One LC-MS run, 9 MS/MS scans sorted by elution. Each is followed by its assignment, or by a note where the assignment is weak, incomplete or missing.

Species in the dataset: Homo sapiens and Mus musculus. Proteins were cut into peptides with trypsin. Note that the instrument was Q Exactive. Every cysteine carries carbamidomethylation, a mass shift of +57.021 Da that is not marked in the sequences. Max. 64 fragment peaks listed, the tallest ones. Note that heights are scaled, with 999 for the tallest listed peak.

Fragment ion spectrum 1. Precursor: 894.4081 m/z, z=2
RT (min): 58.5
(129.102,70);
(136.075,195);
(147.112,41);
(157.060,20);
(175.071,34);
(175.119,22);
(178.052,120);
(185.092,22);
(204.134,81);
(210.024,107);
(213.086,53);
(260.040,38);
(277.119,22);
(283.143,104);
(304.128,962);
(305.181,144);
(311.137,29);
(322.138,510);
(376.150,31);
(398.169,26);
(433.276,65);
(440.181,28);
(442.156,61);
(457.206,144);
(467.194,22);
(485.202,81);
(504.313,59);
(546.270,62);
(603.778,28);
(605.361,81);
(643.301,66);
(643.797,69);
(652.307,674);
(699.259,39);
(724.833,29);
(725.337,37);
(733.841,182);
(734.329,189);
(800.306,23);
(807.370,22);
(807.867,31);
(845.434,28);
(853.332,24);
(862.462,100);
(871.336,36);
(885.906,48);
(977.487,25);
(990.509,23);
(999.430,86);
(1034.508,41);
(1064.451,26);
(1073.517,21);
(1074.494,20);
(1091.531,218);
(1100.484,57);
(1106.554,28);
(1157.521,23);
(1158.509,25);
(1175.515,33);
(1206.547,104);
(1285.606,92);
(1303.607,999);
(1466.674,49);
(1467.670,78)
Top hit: SSFYPDGGDQETAKTGK
Conf.: 99%
Mods: none | Bond coverage: 14 of 16 | From protein: Bcl-2-associated transcription factor 1 (BCLAF1, Q9NYF8)
Ions assigned: 147.112: y1 +K | 204.134: y2 +G | 305.181: y3 +T | 433.276: y4 +K | 504.313: y5 +A | 605.361: y6 +T | 862.462: y8 +QE | 977.487: y9 +D | 1034.508: y10 +G | 1091.531: y11 +G | 546.270: y11^2 | 1206.547: y12 +D | 603.778: y12^2 | 1303.607: y13 +P | 652.307: y13^2 | 1466.674: y14 +Y | 733.841: y14^2 | 807.370: y15^2 +F | 175.071: b2 +SS | 322.138: b3 +F | 485.202: b4 +Y | 129.102: y1-H2O | 845.434: y8-NH3 | 1073.517: y11-H2O | 1074.494: y11-NH3 | 1285.606: y13-H2O | 643.301: y13-H2O^2 | 643.797: y13-NH3^2 | 724.833: y14-H2O^2 | 157.060: b2-H2O | 304.128: b3-H2O | 467.194: b4-H2O | 457.206: a4 | 185.092: PD-CO internal | 213.086: PD internal | 283.143: FY-CO internal | 311.137: FY internal | 376.150: YPD internal | 398.169: SFY internal | 442.156: PDGGD internal | 136.075: imm Y | 725.337: y14-H2O^2 13C | 807.867: y15^2 13C | 1467.670: y14 13C

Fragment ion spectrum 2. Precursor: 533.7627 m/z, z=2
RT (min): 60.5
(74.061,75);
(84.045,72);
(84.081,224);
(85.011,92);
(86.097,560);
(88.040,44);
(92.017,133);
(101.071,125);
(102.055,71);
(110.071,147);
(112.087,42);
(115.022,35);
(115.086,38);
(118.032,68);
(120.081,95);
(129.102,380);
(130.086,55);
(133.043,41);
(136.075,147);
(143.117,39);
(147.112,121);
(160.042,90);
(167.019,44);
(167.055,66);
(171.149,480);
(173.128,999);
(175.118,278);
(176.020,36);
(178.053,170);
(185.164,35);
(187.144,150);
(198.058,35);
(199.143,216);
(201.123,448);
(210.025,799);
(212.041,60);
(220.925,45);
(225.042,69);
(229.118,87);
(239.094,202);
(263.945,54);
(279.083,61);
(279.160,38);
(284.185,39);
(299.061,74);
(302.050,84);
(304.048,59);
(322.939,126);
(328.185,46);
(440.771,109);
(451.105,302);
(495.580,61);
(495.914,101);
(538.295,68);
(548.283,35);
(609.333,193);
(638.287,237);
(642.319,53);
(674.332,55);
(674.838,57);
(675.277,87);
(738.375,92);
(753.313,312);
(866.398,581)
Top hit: TVIDYNGER
Conf.: 65%
Ions assigned: 175.118: y1 +R | 638.287: y5 | 753.313: y6 +D | 866.398: y7 +I | 201.123: b2 +TV | 74.061: a1 | 173.128: a2 | 328.185: VID internal | 84.045: imm E-H2O | 86.097: imm L/I | 88.040: imm D | 102.055: imm E | 112.087: imm R-NH3 | 136.075: imm Y

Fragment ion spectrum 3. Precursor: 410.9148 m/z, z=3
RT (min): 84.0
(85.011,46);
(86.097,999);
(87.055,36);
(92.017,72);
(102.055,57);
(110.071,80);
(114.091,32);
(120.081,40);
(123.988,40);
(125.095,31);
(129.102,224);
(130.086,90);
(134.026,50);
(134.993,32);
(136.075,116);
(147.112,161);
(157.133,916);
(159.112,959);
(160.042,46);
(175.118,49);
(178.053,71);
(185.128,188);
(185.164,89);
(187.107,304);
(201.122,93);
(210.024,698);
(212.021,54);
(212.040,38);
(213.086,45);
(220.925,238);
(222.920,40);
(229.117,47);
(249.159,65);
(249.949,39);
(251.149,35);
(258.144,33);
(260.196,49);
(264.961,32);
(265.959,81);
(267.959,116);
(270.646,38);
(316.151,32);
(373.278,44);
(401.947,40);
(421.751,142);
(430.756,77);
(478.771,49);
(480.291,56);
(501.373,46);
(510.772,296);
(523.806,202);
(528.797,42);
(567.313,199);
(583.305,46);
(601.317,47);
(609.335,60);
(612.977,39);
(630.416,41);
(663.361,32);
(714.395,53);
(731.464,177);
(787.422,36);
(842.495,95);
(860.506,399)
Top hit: ALSVETEKLLK
Conf.: 99%
Mods: none | Bond coverage: 9 of 10 | From protein: RNA-binding protein RO60 (RO60, P10155)
Ions assigned: 147.112: y1 +K | 260.196: y2 +L | 373.278: y3 +L | 501.373: y4 +K | 630.416: y5 +E | 731.464: y6 +T | 860.506: y7 +E | 430.756: y7^2 | 480.291: y8^2 +V | 523.806: y9^2 +S | 185.128: b2 +AL | 601.317: b6 | 129.102: y1-H2O | 130.086: y1-NH3 | 842.495: y7-H2O | 421.751: y7-H2O^2 | 583.305: b6-H2O | 157.133: a2 | 159.112: SV-CO internal | 187.107: SV internal | 201.122: LS internal | 229.117: VE internal | 258.144: EK internal | 316.151: SVE internal | 86.097: imm L/I | 102.055: imm E

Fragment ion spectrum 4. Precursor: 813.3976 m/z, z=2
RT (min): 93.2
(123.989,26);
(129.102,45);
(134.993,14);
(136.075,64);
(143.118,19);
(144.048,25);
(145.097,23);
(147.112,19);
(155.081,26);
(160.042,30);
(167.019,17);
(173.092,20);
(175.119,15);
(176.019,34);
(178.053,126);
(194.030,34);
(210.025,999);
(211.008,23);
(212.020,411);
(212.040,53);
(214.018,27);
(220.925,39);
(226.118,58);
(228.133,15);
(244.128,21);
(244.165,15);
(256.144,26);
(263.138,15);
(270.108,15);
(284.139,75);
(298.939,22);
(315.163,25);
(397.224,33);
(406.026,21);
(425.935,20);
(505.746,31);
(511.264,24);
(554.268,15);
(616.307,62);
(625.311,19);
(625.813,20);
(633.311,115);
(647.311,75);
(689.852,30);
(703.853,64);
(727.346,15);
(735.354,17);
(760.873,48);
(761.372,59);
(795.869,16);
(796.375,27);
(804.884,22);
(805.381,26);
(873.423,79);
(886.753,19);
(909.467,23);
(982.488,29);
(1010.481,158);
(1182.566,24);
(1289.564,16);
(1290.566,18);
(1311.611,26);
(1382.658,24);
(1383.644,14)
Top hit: ATAAECLRHPWLNS
Conf.: 99%
Mods: only the fixed ones | Bond coverage: 11 of 13
Ions assigned: 616.307: y5 | 909.467: y7 +RH | 1182.566: y9 +CL | 1311.611: y10 +E | 1382.658: y11 +A | 727.346: y12^2 +A | 173.092: b2 +AT | 244.128: b3 +A | 315.163: b4 +A | 873.423: b8 | 1010.481: b9 +H | 505.746: b9^2 | 554.268: b10^2 +P | 647.311: b11^2 +W | 703.853: b12^2 +L | 760.873: b13^2 +N | 735.354: y6-H2O | 155.081: b2-H2O | 226.118: b3-H2O | 145.097: a2 | 982.488: a9 | 804.884: parent-NH3^2 | 397.224: PWL internal | 511.264: PWLN internal | 761.372: b13^2 13C | 805.381: parent-NH3^2 13C

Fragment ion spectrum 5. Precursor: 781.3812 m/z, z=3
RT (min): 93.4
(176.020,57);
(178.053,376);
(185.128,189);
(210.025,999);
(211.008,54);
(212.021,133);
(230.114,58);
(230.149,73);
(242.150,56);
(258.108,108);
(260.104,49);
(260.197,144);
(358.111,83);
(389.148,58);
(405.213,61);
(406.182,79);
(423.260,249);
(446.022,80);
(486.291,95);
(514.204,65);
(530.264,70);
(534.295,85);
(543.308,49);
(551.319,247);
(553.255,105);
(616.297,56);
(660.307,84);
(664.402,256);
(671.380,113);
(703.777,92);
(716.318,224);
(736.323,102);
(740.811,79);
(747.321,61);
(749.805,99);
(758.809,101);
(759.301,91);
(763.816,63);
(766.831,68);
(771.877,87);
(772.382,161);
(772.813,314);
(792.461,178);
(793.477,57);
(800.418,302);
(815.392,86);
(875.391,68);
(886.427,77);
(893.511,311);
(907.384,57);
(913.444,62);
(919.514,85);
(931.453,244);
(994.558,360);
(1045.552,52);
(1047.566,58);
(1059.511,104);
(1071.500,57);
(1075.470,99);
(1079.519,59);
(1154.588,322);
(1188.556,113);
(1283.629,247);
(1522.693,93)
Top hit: LATKEQEMQECTTQIQYLK
Conf.: 99%
Mods: only the fixed ones | Bond coverage: 12 of 18
Ions assigned: 260.197: y2 +LK | 423.260: y3 +Y | 551.319: y4 +Q | 664.402: y5 +I | 792.461: y6 +Q | 893.511: y7 +T | 994.558: y8 +T | 1154.588: y9 +C | 1283.629: y10 +E | 1079.519: y17^2 | 185.128: b2 +LA | 800.418: b7 | 931.453: b8 +M | 1059.511: b9 +Q | 530.264: b9^2 | 1188.556: b10 +E | 534.295: y4-NH3 | 913.444: b8-H2O | 716.318: b12-H2O^2 | 230.114: TQ internal | 230.149: TK internal | 242.150: QI internal | 258.108: EQ internal | 389.148: QEM internal | 405.213: IQY internal

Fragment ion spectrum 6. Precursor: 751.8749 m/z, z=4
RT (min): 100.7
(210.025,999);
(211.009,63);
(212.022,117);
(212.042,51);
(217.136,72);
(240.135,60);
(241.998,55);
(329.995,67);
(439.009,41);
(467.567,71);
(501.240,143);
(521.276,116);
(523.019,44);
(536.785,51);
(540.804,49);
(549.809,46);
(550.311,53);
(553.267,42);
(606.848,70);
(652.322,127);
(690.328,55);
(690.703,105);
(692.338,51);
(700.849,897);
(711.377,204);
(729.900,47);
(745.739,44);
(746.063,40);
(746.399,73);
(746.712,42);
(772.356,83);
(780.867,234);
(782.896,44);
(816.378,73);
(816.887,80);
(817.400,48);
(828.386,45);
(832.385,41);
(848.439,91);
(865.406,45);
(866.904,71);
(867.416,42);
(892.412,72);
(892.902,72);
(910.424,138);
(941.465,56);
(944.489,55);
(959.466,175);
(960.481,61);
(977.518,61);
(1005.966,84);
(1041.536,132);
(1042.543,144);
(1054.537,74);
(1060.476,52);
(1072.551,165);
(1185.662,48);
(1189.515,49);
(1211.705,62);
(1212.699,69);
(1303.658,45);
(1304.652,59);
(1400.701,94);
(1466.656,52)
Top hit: EKTEQETLLLSTACPPTQEHPLPNDR
Conf.: 90%
Mods: only the fixed ones | Bond coverage: 12 of 25 | From protein: Sperm-associated antigen 5 (SPAG5, Q96R06)
Ions assigned: 501.240: y4 | 711.377: y6 +PL | 848.439: y7 +H | 553.267: y9^2 +QE | 1303.658: y11 +PT | 652.322: y11^2 | 1400.701: y12 +P | 700.849: y12^2 | 467.567: y12^3 | 780.867: y13^2 +C | 816.378: y14^2 +A | 866.904: y15^2 +T | 910.424: y16^2 +S | 959.466: b8 | 1072.551: b9 +L | 536.785: b9^2 | 692.338: y12-NH3^2 | 772.356: y13-NH3^2 | 240.135: b2-H2O | 828.386: b7-H2O | 941.465: b8-H2O | 1054.537: b9-H2O | 816.887: y14^2 13C | 1304.652: y11 13C

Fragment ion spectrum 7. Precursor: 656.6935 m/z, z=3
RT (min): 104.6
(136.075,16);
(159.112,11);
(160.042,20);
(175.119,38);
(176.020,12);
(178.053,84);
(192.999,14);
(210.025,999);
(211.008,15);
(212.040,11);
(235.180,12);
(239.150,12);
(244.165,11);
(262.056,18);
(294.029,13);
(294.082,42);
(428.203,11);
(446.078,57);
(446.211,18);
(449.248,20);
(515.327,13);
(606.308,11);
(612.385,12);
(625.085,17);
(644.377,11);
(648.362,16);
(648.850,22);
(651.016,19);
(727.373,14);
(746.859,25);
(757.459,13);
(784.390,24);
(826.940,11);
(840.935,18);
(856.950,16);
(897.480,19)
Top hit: VRQLERDNAELENLIR
Conf.: 90%
Mods: none | Bond coverage: 8 of 15
Ions assigned: 175.119: y1 +R | 515.327: y4 +NLI | 644.377: y5 +E | 757.459: y6 +L | 856.950: y14^2 | 897.480: b7 | 449.248: b7^2 | 606.308: b10^2 +NAE | 727.373: b12^2 +LE | 784.390: b13^2 +N | 840.935: b14^2 +L | 239.150: b2-NH3 | 651.016: parent-NH3^3

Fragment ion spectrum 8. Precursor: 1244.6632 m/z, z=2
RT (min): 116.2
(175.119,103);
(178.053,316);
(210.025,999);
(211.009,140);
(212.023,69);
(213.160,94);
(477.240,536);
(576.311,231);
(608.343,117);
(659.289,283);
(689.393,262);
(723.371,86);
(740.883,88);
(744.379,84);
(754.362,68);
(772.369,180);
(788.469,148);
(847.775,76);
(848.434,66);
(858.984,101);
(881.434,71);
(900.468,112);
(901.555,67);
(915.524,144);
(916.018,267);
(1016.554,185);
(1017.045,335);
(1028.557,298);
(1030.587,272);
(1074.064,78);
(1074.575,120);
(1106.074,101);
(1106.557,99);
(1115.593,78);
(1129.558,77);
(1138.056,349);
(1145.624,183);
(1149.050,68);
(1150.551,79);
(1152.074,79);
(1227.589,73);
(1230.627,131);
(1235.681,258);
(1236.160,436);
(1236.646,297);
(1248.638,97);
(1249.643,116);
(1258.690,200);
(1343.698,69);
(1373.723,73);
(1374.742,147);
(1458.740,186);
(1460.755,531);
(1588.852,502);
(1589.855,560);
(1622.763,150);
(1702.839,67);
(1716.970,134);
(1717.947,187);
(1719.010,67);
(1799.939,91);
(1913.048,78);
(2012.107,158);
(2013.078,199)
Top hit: VLEDSDLKKSDIDEIVLVGGSTR
Conf.: 99%
Mods: none | Bond coverage: 17 of 22
Ions assigned: 175.119: y1 +R | 477.240: y5 | 576.311: y6 +V | 689.393: y7 +L | 788.469: y8 +V | 901.555: y9 +I | 1030.587: y10 +E | 1145.624: y11 +D | 1258.690: y12 +I | 1373.723: y13 +D | 1460.755: y14 +S | 1588.852: y15 +K | 1716.970: y16 +K | 858.984: y16^2 | 915.524: y17^2 +L | 1016.554: y19^2 +SD | 1074.064: y20^2 +D | 213.160: b2 +VL | 659.289: b6 | 772.369: b7 +L | 900.468: b8 +K | 1028.557: b9 +K | 1115.593: b10 +S | 1230.627: b11 +D | 1343.698: b12 +I | 1458.740: b13 +D | 1799.939: b16 +EIV | 1913.048: b17 +L | 2012.107: b18 +V | 1129.558: y21-H2O^2 | 754.362: b7-H2O | 744.379: a7 | 1236.160: parent-NH3^2 | 916.018: y17^2 13C | 1074.575: y20^2 13C | 1589.855: y15 13C

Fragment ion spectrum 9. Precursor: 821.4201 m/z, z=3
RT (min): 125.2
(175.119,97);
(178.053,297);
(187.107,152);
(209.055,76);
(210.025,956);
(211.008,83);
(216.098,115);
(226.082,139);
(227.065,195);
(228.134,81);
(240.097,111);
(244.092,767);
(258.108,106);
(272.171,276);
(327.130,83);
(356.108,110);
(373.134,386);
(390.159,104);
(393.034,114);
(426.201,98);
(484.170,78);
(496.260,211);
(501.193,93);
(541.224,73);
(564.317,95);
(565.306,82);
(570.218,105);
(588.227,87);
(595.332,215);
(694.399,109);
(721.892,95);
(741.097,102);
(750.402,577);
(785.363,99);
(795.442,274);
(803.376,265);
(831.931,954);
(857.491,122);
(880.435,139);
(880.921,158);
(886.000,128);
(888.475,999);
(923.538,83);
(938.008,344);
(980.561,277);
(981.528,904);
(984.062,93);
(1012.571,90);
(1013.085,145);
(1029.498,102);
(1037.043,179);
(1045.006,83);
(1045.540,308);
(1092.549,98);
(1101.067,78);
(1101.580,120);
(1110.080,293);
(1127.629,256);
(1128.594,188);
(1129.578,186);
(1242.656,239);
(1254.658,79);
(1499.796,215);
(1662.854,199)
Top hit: DQEQSVIYGSIDFGKTVVSHPR
Conf.: 90%
Mods: none | Bond coverage: 18 of 21
Ions assigned: 175.119: y1 +R | 272.171: y2 +P | 496.260: y4 +SH | 595.332: y5 +V | 694.399: y6 +V | 795.442: y7 +T | 923.538: y8 +K | 980.561: y9 +G | 1127.629: y10 +F | 564.317: y10^2 | 1242.656: y11 +D | 721.892: y13^2 +SI | 1499.796: y14 +G | 750.402: y14^2 | 1662.854: y15 +Y | 831.931: y15^2 | 888.475: y16^2 +I | 938.008: y17^2 +V | 981.528: y18^2 +S | 1110.080: y20^2 +EQ | 244.092: b2 +DQ | 373.134: b3 +E | 501.193: b4 +Q | 588.227: b5 +S | 1037.043: y19-NH3^2 | 1101.067: y20-H2O^2 | 226.082: b2-H2O | 227.065: b2-NH3 | 356.108: b3-NH3 | 484.170: b4-NH3 | 570.218: b5-H2O | 216.098: a2 | 187.107: SV internal | 240.097: QE-H2O internal | 258.108: QE internal